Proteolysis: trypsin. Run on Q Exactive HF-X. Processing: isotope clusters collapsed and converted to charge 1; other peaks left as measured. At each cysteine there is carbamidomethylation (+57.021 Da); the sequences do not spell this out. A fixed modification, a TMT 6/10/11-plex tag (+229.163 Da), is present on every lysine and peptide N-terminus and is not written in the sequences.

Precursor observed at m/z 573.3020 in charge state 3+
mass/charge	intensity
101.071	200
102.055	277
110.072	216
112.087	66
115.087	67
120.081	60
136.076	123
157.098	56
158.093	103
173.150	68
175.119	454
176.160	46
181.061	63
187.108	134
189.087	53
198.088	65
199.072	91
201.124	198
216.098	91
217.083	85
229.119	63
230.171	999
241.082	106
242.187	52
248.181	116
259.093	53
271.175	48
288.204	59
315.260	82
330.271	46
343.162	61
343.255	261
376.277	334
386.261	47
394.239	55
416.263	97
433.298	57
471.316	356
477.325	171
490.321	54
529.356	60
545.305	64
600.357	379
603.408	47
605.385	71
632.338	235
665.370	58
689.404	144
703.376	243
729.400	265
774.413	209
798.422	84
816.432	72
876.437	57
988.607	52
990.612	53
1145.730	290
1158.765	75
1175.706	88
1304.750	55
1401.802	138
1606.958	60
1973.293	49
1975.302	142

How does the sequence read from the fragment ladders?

Precursor record: m/z 573.3020 | charge 3+ | neutral mass 1716.884 Da.

y ions read from the C-terminal end; the starting point is water plus a proton (19.018):
y1 175.119: +156.101 = R
y2 288.204: +113.085 = L/I
y3 416.263: +128.059 = Q
y4 545.305: +129.042 = E
y5 632.338: +87.033 = S
y6 703.376: +71.038 = A
y7 774.413: +71.037 = A
Spacing between the final y ion and MH+: 943.48 = a gap that this step does not resolve

b-ion series, N-terminus onward, starting at 1.007 (a proton):
b1 343.255: +342.248 = L/I with the terminal +229.16
b2 471.316: +128.061 = Q
b3 600.357: +129.041 = E
b4 729.400: +129.043 = E
b5 816.432: +87.032 = S

From b 816.432, y 774.413 and the neutral mass: 128.05 = Q

For the matched peptide, LQEESQAASEQLR, the calculated mass is 1716.885 Da. Caveat: nothing in these steps tells L from I.

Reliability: 0.99
Fragment annotation: 175.119 -> y1, 288.204 -> y2, 416.263 -> y3, 545.305 -> y4, 632.338 -> y5, 703.376 -> y6, 774.413 -> y7, 343.255 -> b1, 471.316 -> b2, 600.357 -> b3, 729.400 -> b4, 816.432 -> b5, 158.093 -> y1-17, 271.175 -> y2-17, 798.422 -> b5-18, 315.260 -> a1, 101.071 -> imm(Q), 102.055 -> imm(E), 112.087 -> imm(R-17), 230.171 -> cleaved tag